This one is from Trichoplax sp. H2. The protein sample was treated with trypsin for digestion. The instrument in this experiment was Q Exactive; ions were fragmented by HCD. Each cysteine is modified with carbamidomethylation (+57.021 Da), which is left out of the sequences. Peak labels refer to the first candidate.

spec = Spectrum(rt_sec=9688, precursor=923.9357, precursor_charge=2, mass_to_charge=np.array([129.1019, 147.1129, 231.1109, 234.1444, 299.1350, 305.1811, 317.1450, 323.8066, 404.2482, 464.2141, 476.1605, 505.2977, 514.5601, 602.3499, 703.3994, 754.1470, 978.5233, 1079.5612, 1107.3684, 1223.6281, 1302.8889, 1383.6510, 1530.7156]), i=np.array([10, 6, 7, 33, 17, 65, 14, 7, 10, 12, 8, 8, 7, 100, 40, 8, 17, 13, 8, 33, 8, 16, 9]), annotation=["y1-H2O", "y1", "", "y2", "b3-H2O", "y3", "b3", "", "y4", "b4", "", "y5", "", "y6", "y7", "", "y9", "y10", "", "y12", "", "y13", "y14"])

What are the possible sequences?
TSQFCGSTFQTPTVASK - 0.99

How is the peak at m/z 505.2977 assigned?
m/z 505.2977 is due to y5, that is, the last 5 residues (TVASK), charge 1+.

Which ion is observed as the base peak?
Peak m/z 602.3499 -> y6: the last 6 residues (PTVASK), charge 1+.